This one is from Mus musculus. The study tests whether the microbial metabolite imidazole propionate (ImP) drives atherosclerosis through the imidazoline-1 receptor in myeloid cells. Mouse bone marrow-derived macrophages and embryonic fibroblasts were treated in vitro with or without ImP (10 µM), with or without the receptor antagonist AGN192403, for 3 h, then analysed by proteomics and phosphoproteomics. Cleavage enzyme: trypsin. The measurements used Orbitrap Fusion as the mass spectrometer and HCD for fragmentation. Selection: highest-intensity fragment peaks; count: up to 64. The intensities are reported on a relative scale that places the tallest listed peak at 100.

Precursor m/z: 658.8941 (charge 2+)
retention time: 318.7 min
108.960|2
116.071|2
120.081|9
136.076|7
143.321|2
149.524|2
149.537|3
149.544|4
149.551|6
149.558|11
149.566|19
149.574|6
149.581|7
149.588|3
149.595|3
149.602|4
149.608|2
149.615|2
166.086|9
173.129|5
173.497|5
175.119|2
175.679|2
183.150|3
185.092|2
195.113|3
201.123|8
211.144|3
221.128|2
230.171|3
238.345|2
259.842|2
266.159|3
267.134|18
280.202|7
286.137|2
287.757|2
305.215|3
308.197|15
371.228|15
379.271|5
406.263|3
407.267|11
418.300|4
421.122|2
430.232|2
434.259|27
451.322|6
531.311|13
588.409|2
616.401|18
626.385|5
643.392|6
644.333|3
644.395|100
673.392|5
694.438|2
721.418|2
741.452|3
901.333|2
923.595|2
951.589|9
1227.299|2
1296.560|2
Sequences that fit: {"[TMTpro]-EPLPPIVTF": "99%"}
Modified residues: a TMTpro tag on the N-terminus; Molecular formula: C58[13C]7H102N10[15N]2O16; Calculated monoisotopic mass: 1315.7712 Da; Intensity explained: 61%; Backbone bonds with an ion: 7 of 8; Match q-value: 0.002; Protein's organism: Mus musculus; Measured neutral mass: 1315.774 Da; Termini: one end was not made by the enzyme; Order not shown by the fragments: P5-I6
Peak identities: 644.40: b3, 434.26: b1, 267.13: y2, 616.40: a3, 308.20: PLP internal, 531.31: b2, 407.27: PPIV internal, 120.08: imm F, 166.09: y1, 951.59: b6, 201.12: VT internal, 673.39: y6, 173.13: VT-CO internal, 626.39: b3-H2O, 183.15: PL-CO internal, 211.14: PL internal, 305.22: tag ion, 195.11: PP internal, 406.26: a1, 741.45: b4, 923.60: a6